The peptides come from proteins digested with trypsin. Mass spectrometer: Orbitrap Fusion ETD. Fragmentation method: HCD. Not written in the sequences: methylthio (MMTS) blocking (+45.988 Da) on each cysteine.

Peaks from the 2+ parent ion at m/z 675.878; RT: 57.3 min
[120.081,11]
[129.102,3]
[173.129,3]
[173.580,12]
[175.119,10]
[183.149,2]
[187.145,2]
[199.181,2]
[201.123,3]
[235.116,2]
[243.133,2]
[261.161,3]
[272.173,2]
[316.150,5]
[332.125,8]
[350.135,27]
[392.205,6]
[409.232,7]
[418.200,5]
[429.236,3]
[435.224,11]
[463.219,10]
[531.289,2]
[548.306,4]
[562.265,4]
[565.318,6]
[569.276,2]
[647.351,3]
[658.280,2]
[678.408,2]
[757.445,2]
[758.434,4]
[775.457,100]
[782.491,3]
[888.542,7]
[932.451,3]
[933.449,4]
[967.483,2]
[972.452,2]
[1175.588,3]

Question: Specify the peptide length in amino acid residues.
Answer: Residue count: 12.

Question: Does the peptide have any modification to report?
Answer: No.

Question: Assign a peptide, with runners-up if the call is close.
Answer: FSDLIPIGVPHR, 0.99

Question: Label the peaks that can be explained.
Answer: 120.08 imm(F); 175.12 y1; 316.15 int SDL; 332.13 b3-H2O; 350.14 b3; 392.21 y3-NH3; 409.23 y3; 429.24 int SDLI; 435.22 a4; 463.22 b4; 565.32 y5; 678.41 y6; 758.43 y7-NH3; 775.46 y7; 888.54 y8

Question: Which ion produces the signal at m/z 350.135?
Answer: Identity of m/z 350.135: b3 - the first 3 residues (FSD), charge 1+.

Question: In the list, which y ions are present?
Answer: y1, y3, y5, y6, y7 and y8.